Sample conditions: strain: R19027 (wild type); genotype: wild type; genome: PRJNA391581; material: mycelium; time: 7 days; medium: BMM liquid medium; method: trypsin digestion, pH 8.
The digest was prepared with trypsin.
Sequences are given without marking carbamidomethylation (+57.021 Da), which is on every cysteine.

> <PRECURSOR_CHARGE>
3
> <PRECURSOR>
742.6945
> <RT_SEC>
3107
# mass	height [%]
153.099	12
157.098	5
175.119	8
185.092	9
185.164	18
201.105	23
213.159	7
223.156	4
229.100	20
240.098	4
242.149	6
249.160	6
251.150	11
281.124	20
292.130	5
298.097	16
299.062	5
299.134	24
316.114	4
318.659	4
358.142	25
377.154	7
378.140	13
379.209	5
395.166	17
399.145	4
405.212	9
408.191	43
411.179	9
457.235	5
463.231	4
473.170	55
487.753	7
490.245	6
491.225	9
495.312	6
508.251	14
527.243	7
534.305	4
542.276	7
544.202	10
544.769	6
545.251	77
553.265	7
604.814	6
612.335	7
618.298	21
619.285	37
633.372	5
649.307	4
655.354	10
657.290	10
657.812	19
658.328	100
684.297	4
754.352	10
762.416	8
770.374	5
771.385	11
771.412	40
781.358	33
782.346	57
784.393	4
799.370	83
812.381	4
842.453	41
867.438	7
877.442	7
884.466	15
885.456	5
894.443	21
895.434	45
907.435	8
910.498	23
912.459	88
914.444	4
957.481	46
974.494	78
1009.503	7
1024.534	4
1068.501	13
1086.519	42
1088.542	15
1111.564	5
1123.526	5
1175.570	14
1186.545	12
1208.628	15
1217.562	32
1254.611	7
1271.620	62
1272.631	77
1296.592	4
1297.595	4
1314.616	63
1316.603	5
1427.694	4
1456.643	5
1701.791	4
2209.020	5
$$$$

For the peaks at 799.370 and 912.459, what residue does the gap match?
Observed difference: 113.089. Matching residue: leucine or isoleucine (L/I). Residue mass: 113.084.

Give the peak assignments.
PM-CO internal = 201.105; HL-CO internal = 223.156; PM internal = 229.100; b(2)-H2O = 240.098; LQ internal = 242.149; HL internal = 251.150; QY internal = 292.130; HC internal = 298.097; EDA internal = 316.114; b(5)++ = 318.659; PME internal = 358.142; b(3)-H2O = 377.154; b(3)-NH3 = 378.140; HLQ internal = 379.209; b(3) = 395.166; HCT internal = 399.145; LQY internal = 405.212; y(3) = 408.191; IHC internal = 411.179; PMED internal = 473.170; b(4)-H2O = 490.245; b(4)-NH3 = 491.225; b(4) = 508.251; y(4)-H2O = 527.243; PMEDA internal = 544.202; y(4) = 545.251; b(5)-H2O = 618.298; b(5)-NH3 = 619.285; y(11)-NH3++ = 649.307; PMEDAI internal = 657.290; y(11)++ = 657.812; y(5) = 658.328; b(11)-NH3++ = 684.297; y(6) = 771.412; b(6)-H2O = 781.358; b(6)-NH3 = 782.346; b(6) = 799.370; y(7) = 842.453; a(7) = 884.466; b(7)-H2O = 894.443; b(7)-NH3 = 895.434; b(7) = 912.459; y(8) = 957.481; b(8) = 1009.503; y(9)-H2O = 1068.501; y(9) = 1086.519; b(9)-NH3 = 1123.526; y(10) = 1217.562; y(11)-H2O = 1296.592; y(11)-NH3 = 1297.595; y(11) = 1314.616; y(12) = 1427.694; y(14)-NH3 = 1701.791

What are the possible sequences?
QEHLQYLPMEDAIIHCTK
Posterior probability: 99%
Could also be: none in contention
Likely co-fragmented peptide: LVPSNPDEVM[+15.9949]VIR (2+), giving y(1) = 175.119; b(2) = 213.159; y(4) = 534.305; y(5) = 633.372; y(6) = 762.416; y(7) = 877.442; y(8) = 974.494; y(9) = 1088.542; y(10) = 1175.570; y(11) = 1272.631